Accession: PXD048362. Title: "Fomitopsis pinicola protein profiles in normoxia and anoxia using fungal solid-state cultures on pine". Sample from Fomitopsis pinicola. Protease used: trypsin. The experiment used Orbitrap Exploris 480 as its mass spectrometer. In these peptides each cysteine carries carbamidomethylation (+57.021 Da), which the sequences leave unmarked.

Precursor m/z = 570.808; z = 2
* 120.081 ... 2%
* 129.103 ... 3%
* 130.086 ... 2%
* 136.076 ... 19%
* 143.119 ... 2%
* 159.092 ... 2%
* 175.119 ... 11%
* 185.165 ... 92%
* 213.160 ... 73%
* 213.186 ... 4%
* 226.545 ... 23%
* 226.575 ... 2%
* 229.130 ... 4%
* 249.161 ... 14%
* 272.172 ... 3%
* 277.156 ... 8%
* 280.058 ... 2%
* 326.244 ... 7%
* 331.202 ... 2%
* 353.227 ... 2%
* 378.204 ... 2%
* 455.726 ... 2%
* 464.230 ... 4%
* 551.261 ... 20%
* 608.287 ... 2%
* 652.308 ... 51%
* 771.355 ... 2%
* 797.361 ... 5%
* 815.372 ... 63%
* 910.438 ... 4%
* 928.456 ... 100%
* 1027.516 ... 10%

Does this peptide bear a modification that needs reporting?
The answer is no.

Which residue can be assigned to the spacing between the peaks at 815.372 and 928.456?
Gap 113.084: leucine or isoleucine (L/I), residue mass 113.084.

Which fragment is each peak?
175.119 [y1], 464.230 [y4], 551.261 [y5], 652.308 [y6], 815.372 [y7], 928.456 [y8], 1027.516 [y9], 213.160 [b2], 326.244 [b3], 229.130 [y2-NH3], 797.361 [y7-H2O], 910.438 [y8-H2O], 455.726 [y8-H2O++], 185.165 [a2], 249.161 [int. LY-CO], 277.156 [int. LY], 378.204 [int. LYT], 136.076 [imm. Y]

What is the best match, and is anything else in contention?
IVLYTSSMAR
Confidence: 99%

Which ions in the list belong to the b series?
b2 and b3.

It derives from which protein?
Rab GDP dissociation inhibitor (DAEQUDRAFT_743432, A0A165T1B6, Daedalea quercina), residues 208 to 217 (shared; other genes: 1).

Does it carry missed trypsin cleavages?
None present.